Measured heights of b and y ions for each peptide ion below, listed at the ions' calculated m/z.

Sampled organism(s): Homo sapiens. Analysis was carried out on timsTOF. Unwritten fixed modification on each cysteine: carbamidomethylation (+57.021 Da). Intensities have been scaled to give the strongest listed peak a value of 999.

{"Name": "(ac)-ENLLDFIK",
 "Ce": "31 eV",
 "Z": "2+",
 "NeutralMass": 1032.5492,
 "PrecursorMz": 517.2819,
 "mz_values": [260.197,286.103,399.187,407.265,512.271,522.292,627.298,635.376,748.460,862.503],
 "intensity_values": [309,627,256,376,309,999,179,372,217,232],
 "assignment": ["y(2)","b(2)","b(3)","y(3)","b(4)","y(4)","b(5)","y(5)","y(6)","y(7)"]}

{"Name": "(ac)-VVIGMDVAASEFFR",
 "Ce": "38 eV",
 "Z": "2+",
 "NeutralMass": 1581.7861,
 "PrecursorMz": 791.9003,
 "mz_values": [241.155,354.239,411.260,469.256,542.301,598.298,657.328,685.330,756.367,756.396,827.405,827.433,926.473,1041.500,1172.541,1229.562,1342.646],
 "intensity_values": [405,354,948,274,342,200,668,354,417,354,999,303,320,342,371,342,251],
 "assignment": ["b(2)","b(3)","b(4)","y(3)","b(5)","y(4)","b(6)","y(5)","y(6)","b(7)","y(7)","b(8)","y(8)","y(9)","y(10)","y(11)","y(12)"]}

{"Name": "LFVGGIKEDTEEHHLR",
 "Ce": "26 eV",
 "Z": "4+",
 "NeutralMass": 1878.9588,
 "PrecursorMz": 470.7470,
 "mz_values": [261.160,281.664,288.203,346.185,360.228,410.707,417.250,425.262,461.230,474.271,518.744,562.321,583.265,595.309,647.313,659.830,691.363,703.855,732.365,760.876,810.410,820.406,921.454,1036.481,1165.523,1293.618],
 "intensity_values": [70,150,48,102,49,76,38,271,141,44,198,94,279,14,364,31,137,51,138,999,63,44,78,37,80,53],
 "assignment": ["b(2)","y(4)(2+)","y(2)","y(5)(2+)","b(3)","y(6)(2+)","b(4)","y(3)","y(7)(2+)","b(5)","y(8)(2+)","y(4)","y(9)(2+)","b(11)(2+)","y(10)(2+)","b(12)(2+)","y(5)","y(11)(2+)","y(12)(2+)","y(13)(2+)","y(14)(2+)","y(6)","y(7)","y(8)","y(9)","y(10)"]}

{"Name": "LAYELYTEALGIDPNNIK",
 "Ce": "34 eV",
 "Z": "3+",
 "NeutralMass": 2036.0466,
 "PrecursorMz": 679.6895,
 "mz_values": [348.192,374.240,477.234,488.283,492.280,585.336,590.318,592.320,700.362,724.375,753.382,813.446,854.429,870.468,983.472,983.552,1054.509,1054.589,1183.632,1224.615,1284.679],
 "intensity_values": [114,245,212,89,166,999,229,121,633,93,159,209,123,530,121,162,172,147,93,99,109],
 "assignment": ["b(3)","y(3)","b(4)","y(4)","y(9)(2+)","y(5)","b(5)","y(11)(2+)","y(6)","y(13)(2+)","b(6)","y(7)","b(7)","y(8)","b(8)","y(9)","b(9)","y(10)","y(11)","b(11)","y(12)"]}

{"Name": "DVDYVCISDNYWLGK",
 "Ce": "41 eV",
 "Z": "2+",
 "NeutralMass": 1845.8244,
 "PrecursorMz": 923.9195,
 "mz_values": [204.134,317.218,330.130,493.193,503.298,592.261,752.292,780.404,865.376,895.431,952.408,982.463,1095.547,1255.578,1354.646,1517.709,1632.736,1643.705],
 "intensity_values": [266,287,343,240,253,999,506,197,201,249,270,210,334,270,154,317,167,159],
 "assignment": ["y(2)","y(3)","b(3)","b(4)","y(4)","b(5)","b(6)","y(6)","b(7)","y(7)","b(8)","y(8)","y(9)","y(10)","y(11)","y(12)","y(13)","b(13)"]}

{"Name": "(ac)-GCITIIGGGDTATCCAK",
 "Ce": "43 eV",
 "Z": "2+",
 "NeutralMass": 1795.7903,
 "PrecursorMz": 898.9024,
 "mz_values": [260.070,373.154,474.202,587.286,639.259,700.370,710.296,757.391,983.392,1040.414,1087.509,1097.435,1210.519,1323.603,1424.651],
 "intensity_values": [294,561,999,322,581,287,356,417,650,630,588,185,486,397,459],
 "assignment": ["b(2)","b(3)","b(4)","b(5)","y(5)","b(6)","y(6)","b(7)","y(9)","y(10)","b(11)","y(11)","y(12)","y(13)","y(14)"]}

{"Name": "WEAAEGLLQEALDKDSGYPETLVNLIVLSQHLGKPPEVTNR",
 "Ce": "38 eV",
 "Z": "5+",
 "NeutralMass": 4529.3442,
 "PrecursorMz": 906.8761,
 "mz_values": [316.129,387.166,390.210,406.717,458.203,489.278,555.817,587.246,624.346,644.267,688.376,715.373,731.892,757.352,788.434,812.426,837.968,870.436,894.510,907.434,951.052,988.965,997.543,998.494,1008.073,1057.608,1102.013,1127.537,1152.537,1164.674,1198.574,1258.613,1277.721,1311.658,1315.635],
 "intensity_values": [710,342,473,452,804,358,747,500,647,415,999,163,494,352,915,515,715,210,421,363,305,415,242,174,683,321,315,326,242,494,305,515,305,294,358],
 "assignment": ["b(2)","b(3)","y(3)","y(7)(2+)","b(4)","y(4)","y(10)(2+)","b(5)","y(11)(2+)","b(6)","y(12)(2+)","y(6)","y(13)(2+)","b(7)","y(14)(2+)","y(7)","y(15)(2+)","b(8)","y(16)(2+)","b(17)(2+)","y(17)(2+)","b(18)(2+)","y(9)","b(9)","y(18)(2+)","y(19)(2+)","b(20)(2+)","b(10)","b(21)(2+)","y(21)(2+)","b(11)","b(23)(2+)","y(23)(2+)","b(12)","b(24)(2+)"]}

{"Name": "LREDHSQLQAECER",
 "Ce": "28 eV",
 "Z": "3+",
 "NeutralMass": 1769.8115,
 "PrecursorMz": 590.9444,
 "mz_values": [369.680,433.709,464.192,490.251,514.262,554.281,560.756,589.799,593.235,629.286,651.321,654.321,664.272,686.799,738.353,792.331,866.411,905.415,979.496,1033.473,1120.505,1307.634],
 "intensity_values": [706,999,257,687,458,747,477,467,270,472,513,445,399,376,477,509,500,211,211,137,449,316],
 "assignment": ["b(6)(2+)","b(7)(2+)","y(3)","b(8)(2+)","b(4)","b(9)(2+)","y(9)(2+)","b(10)(2+)","y(4)","y(10)(2+)","b(5)","b(11)(2+)","y(5)","y(11)(2+)","b(6)","y(6)","b(7)","y(7)","b(8)","y(8)","y(9)","b(11)"]}

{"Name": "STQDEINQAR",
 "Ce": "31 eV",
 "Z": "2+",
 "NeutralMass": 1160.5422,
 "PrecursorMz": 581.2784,
 "mz_values": [246.156,317.146,374.215,432.173,488.258,561.215,601.342,674.299,730.384,788.342,845.411,916.401,973.470],
 "intensity_values": [232,214,360,297,999,408,304,280,740,124,384,290,774],
 "assignment": ["y(2)","b(3)","y(3)","b(4)","y(4)","b(5)","y(5)","b(6)","y(6)","b(7)","y(7)","b(8)","y(8)"]}

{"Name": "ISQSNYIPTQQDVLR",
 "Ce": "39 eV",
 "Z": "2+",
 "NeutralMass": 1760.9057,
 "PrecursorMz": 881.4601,
 "mz_values": [288.203,329.182,387.271,416.214,502.298,530.257,630.357,693.320,758.416,806.404,859.463,903.457,956.516,1004.505,1069.600,1132.563,1232.663,1260.622,1346.706,1375.649,1433.738,1474.717,1561.797],
 "intensity_values": [75,75,92,49,49,102,54,204,126,196,35,51,999,79,29,23,89,35,33,20,63,31,26],
 "assignment": ["y(2)","b(3)","y(3)","b(4)","y(4)","b(5)","y(5)","b(6)","y(6)","b(7)","y(7)","b(8)","y(8)","b(9)","y(9)","b(10)","y(10)","b(11)","y(11)","b(12)","y(12)","b(13)","y(13)"]}

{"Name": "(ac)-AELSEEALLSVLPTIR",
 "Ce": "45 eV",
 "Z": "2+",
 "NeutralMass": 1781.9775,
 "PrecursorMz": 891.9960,
 "mz_values": [243.098,288.203,356.182,389.251,443.214,486.303,572.256,599.388,698.456,701.299,772.336,785.488,885.420,898.572,998.504,1011.656,1082.693,1085.536,1184.604,1211.736,1297.689,1340.778,1394.741,1427.810,1540.895],
 "intensity_values": [141,29,274,131,216,916,236,599,319,743,910,999,522,505,120,251,221,55,17,75,23,52,20,31,20],
 "assignment": ["b(2)","y(2)","b(3)","y(3)","b(4)","y(4)","b(5)","y(5)","y(6)","b(6)","b(7)","y(7)","b(8)","y(8)","b(9)","y(9)","y(10)","b(10)","b(11)","y(11)","b(12)","y(12)","b(13)","y(13)","y(14)"]}